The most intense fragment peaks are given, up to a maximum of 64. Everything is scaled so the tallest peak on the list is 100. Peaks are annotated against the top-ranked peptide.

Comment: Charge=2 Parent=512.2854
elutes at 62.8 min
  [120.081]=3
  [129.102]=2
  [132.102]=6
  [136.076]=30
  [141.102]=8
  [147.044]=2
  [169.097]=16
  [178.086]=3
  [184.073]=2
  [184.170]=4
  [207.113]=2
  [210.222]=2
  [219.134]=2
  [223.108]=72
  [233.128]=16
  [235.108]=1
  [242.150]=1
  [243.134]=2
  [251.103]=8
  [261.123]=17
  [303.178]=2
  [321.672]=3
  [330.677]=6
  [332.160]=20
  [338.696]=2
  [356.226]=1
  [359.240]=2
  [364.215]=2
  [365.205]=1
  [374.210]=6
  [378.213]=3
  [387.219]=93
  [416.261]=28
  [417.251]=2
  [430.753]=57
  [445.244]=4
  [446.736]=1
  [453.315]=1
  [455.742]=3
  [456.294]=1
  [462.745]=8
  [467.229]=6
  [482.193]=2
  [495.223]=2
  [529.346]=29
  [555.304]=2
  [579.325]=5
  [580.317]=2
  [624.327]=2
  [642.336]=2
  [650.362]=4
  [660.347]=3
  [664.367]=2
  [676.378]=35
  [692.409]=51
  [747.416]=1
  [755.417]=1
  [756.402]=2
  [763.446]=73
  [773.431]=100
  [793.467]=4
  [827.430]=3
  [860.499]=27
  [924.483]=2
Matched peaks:
ion	m/z
y(1)	132.102
y(3)	359.240
y(4)	416.261
y(5)	529.346
y(6)	692.409
y(7)	763.446
y(8)	860.499
y(8)(2+)	430.753
b(2)	261.123
b(3)	332.160
b(4)	495.223
b(8)(2+)	446.736
a(2)	233.128
a(4)	467.229
int PA-28	141.102
int PA	169.097
int AY-28	207.113
int AY	235.108
int LGA	242.150
int PAYL	445.244
imm(Y)	136.076
Putative peptide: YPAYLGARL
Estimated confidence: confident, 99%
Runners-up: none close
Modifications: none; Formula: C49H74N12O12; Calculated mass: 1022.5549 Da; Mass error: +1.3 ppm; Intensity explained: 49%; Cleavages seen: 7 of 8; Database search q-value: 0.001; From protein: V-type proton ATPase catalytic subunit A (ATP6V1A, P38606); Protein positions: 374-382; Protein's organism: Homo sapiens; Observed mass: 1022.556 Da

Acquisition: Biological source: Homo sapiens. Was there a digestion step? No, the peptides were measured without protease treatment. MS2 spectra: HCD, acquired on Orbitrap Fusion Lumos.